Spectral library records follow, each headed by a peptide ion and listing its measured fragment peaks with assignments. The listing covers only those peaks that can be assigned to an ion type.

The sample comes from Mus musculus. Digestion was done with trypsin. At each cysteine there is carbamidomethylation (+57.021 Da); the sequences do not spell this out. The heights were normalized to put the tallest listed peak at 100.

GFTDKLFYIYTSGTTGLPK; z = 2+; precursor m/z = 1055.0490
120.081 ... 15 <immonium F>
129.102 ... 71 <y1-H2O>
130.086 ... 6 <y1-NH3>
136.075 ... 16 <immonium Y>
147.113 ... 17 <y1>
177.102 ... 25 <a2>
199.072 ... 4 <int. TD-H2O>
205.097 ... 26 <b2>
217.082 ... 4 <int. TD>
226.155 ... 20 <y2-H2O>
244.130 ... 25 <int. DK>
244.165 ... 100 <y2>
249.160 ... 4 <int. YI-CO>
261.159 ... 4 <int. LF>
277.154 ... 3 <int. YI>
283.142 ... 4 <int. FY-CO>
288.135 ... 6 <b3-H2O>
306.144 ... 13 <b3>
311.138 ... 5 <int. FY>
327.166 ... 11 <int. TDK-H2O>
345.176 ... 19 <int. TDK>
357.250 ... 6 <y3>
403.161 ... 12 <b4-H2O>
414.271 ... 14 <y4>
421.171 ... 15 <b4>
424.222 ... 11 <int. LFY>
458.260 ... 5 <int. TDKL>
515.320 ... 12 <y5>
531.257 ... 10 <b5-H2O>
549.268 ... 15 <b5>
552.317 ... 4 <int. KLFY>
634.354 ... 12 <a6>
644.339 ... 33 <b6-H2O>
662.350 ... 66 <b6>
673.391 ... 11 <y7>
760.419 ... 15 <y8>
791.406 ... 6 <b7-H2O>
809.418 ... 26 <b7>
861.465 ... 18 <y9>
954.471 ... 4 <b8-H2O>
972.481 ... 18 <b8>
1006.513 ... 3 <y10-H2O>
1007.519 ... 4 <y10-H2O 13C>
1024.529 ... 49 <y10>
1046.541 ... 6 <parent-NH3++>
1067.554 ... 4 <b9-H2O>
1085.559 ... 19 <b9>
1137.611 ... 33 <y11>
1248.623 ... 6 <b10>
1300.678 ... 40 <y12>
1447.741 ... 41 <y13>
1560.830 ... 20 <y14>
Probability correct: 99%

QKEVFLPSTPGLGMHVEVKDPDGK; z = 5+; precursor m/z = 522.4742
110.071 ... 20 <immonium H>
120.081 ... 100 <b2-H2O++>
129.102 ... 56 <y1-H2O>
130.087 ... 9 <y1-NH3>
147.113 ... 18 <y1>
185.092 ... 17 <b3-NH3++>
186.123 ... 8 <y2-H2O>
204.134 ... 45 <y2>
240.133 ... 9 <b2-NH3>
268.129 ... 32 <int. PST-H2O>
286.140 ... 11 <int. PST>
375.201 ... 9 <y10+++>
398.203 ... 11 <y4-H2O>
416.213 ... 66 <y4>
468.243 ... 7 <b4-NH3>
526.936 ... 29 <y15+++>
531.239 ... 12 <y5>
562.293 ... 8 <y10++>
593.283 ... 8 <int. PGLGMH>
614.328 ... 16 <b5-H2O>
615.315 ... 21 <b5-NH3>
621.979 ... 8 <y18+++>
632.338 ... 19 <b5>
656.318 ... 15 <y12++>
659.329 ... 8 <y6>
727.412 ... 15 <b6-H2O>
728.399 ... 12 <b6-NH3>
741.376 ... 22 <y14++>
745.419 ... 7 <b6>
758.407 ... 7 <y7>
781.393 ... 7 <y15-NH3++>
789.900 ... 55 <y15++>
840.420 ... 8 <y16++>
883.939 ... 8 <y17++>
887.446 ... 12 <y8>
986.518 ... 7 <y9>
Probability correct: 99%

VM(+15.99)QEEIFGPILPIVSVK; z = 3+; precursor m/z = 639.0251
101.071 ... 3 <immonium Q>
102.055 ... 3 <immonium E>
120.081 ... 85 <immonium F>
127.086 ... 7 <int. GP-CO>
129.102 ... 7 <y1-H2O>
130.086 ... 3 <y1-NH3>
147.113 ... 8 <y1>
155.081 ... 14 <int. GP>
159.112 ... 3 <int. VS-CO>
177.101 ... 2 <int. FG-CO>
183.149 ... 41 <int. PI-CO>
185.164 ... 2 <int. IV-CO>
187.107 ... 2 <int. VS>
205.097 ... 2 <int. FG>
211.144 ... 33 <int. PI>
213.159 ... 2 <int. IV>
246.180 ... 2 <y2>
247.109 ... 7 <b2>
258.109 ... 5 <int. QE>
268.165 ... 13 <int. GPI>
276.100 ... 7 <int. M(+15.99)Q>
310.212 ... 10 <int. PIV>
321.711 ... 8 <y6++>
324.228 ... 8 <int. PIL>
333.214 ... 13 <y3>
369.140 ... 3 <int. QEE-H2O>
375.169 ... 7 <b3>
378.253 ... 2 <y7++>
381.250 ... 3 <int. GPIL>
387.151 ... 10 <int. QEE>
397.243 ... 8 <int. PIVS>
405.140 ... 5 <int. M(+15.99)QE>
423.296 ... 3 <int. LPIV>
432.281 ... 13 <y4>
483.323 ... 17 <y9++>
500.233 ... 2 <int. QEEI>
504.210 ... 8 <b4>
534.183 ... 9 <int. M(+15.99)QEE>
545.365 ... 4 <y5>
615.242 ... 2 <b5-H2O>
616.223 ... 2 <b5-NH3>
633.251 ... 20 <b5>
633.430 ... 2 <int. PILPIV>
642.417 ... 100 <y6>
682.343 ... 4 <b6-CH4SO>
728.321 ... 6 <b6-H2O>
729.313 ... 4 <b6-NH3>
746.338 ... 19 <b6>
755.502 ... 43 <y7>
868.583 ... 13 <y8>
886.433 ... 2 <b8-CH4SO>
893.405 ... 5 <b7>
932.420 ... 2 <b8-H2O>
950.428 ... 15 <b8>
965.642 ... 19 <y9>
1022.660 ... 20 <y10>
1169.725 ... 4 <y11>
Probability correct: 99%

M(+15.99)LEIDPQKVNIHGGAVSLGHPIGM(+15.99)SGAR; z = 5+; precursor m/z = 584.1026
102.055 ... 11 <immonium E>
110.072 ... 100 <immonium H>
175.119 ... 14 <y1>
197.128 ... 16 <b2-CH4SO>
233.131 ... 39 <a2>
261.127 ... 19 <b2>
390.169 ... 11 <b3>
402.704 ... 37 <y8++>
471.239 ... 10 <y9++>
530.269 ... 18 <y6-CH4SO>
540.610 ... 10 <b15+++>
554.282 ... 28 <b5-CH4SO>
556.295 ... 10 <y11++>
571.299 ... 8 <parent-CH4SO^5>
594.261 ... 21 <y6>
599.801 ... 7 <y12++>
618.276 ... 7 <b5>
643.349 ... 7 <y7-CH4SO>
649.337 ... 11 <b11++>
692.031 ... 8 <y21+++>
692.362 ... 15 <y21+++ 13C>
707.352 ... 11 <y7>
709.875 ... 12 <y16-CH4SO++>
713.369 ... 13 <y15++>
740.406 ... 32 <y8-CH4SO>
741.877 ... 23 <y16++>
804.402 ... 49 <y8>
951.500 ... 16 <b18-NH3++>
Probability correct: 99%

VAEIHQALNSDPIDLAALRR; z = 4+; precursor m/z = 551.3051
101.072 ... 10 <immonium Q>
102.055 ... 11 <immonium E>
110.072 ... 39 <immonium H>
143.117 ... 25 <a2>
171.113 ... 16 <b2>
175.119 ... 34 <y1>
326.171 ... 5 <int. DPI>
342.212 ... 8 <y9+++>
350.234 ... 23 <y6++>
375.199 ... 8 <b7++>
380.195 ... 8 <int. EIH>
423.234 ... 5 <b8-NH3++>
451.229 ... 6 <int. AEIH>
512.817 ... 100 <y9++>
570.331 ... 8 <y10++>
597.324 ... 12 <y16+++>
613.849 ... 11 <y11++>
635.027 ... 5 <y17+++>
670.870 ... 15 <y12++>
678.369 ... 8 <b6>
699.461 ... 6 <y6>
701.711 ... 15 <y19+++>
727.410 ... 11 <y13++>
749.404 ... 7 <b7>
762.919 ... 18 <y14++>
797.450 ... 5 <y7-NH3>
818.440 ... 7 <y15-NH3++>
826.950 ... 13 <y15++>
Probability correct: 99%